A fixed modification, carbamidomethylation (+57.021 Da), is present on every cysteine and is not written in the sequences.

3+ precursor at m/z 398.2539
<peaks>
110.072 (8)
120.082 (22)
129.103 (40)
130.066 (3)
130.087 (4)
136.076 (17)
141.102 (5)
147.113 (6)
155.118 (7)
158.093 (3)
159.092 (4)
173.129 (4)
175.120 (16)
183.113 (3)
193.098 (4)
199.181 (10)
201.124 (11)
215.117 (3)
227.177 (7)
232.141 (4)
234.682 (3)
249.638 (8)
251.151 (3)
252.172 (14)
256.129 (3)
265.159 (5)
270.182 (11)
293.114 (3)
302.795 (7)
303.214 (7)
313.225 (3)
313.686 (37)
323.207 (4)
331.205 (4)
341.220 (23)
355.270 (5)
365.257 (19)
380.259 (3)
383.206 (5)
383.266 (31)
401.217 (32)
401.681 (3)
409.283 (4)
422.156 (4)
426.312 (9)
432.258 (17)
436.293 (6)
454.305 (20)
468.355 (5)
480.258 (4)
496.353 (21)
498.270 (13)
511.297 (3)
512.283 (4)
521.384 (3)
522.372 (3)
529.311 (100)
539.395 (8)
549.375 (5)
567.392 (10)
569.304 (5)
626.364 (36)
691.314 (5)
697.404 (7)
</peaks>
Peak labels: y1+ at 147.11, y2+ at 303.21, y3+ at 432.26, y4+ at 529.31, y4++ at 265.16, y5+ at 626.36, y5++ at 313.69, y6+ at 697.40, b2+ at 270.18, b3+ at 383.27, b4+ at 496.35, b5+ at 567.39, y1-H2O+ at 129.10, y1-NH3+ at 130.09, y4-H2O+ at 511.30, y4-NH3+ at 512.28, b2-H2O+ at 252.17, b3-H2O+ at 365.26, b5-H2O+ at 549.38, a3+ at 355.27, a4+ at 468.36, a5+ at 539.40, internal II-CO at 199.18, internal II at 227.18, internal PER at 383.21, internal KIIA at 426.31, internal PPER at 480.26
Sequence: [+27.9949]-IKIIAPPERK - fairly high, 90%
Modifications: formylation on the N-terminus
Elemental formula: C55H97N15O14
Calculated monoisotopic mass: 1191.7339 Da
Error: +5.0 ppm
Backbone bonds with an ion: 8 of 9
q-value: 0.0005
Order not shown by the fragments: I1-K2

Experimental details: Species listed for the study: Mus musculus and Rattus norvegicus. Protein cleavage by trypsin. How were the ions fragmented? By HCD.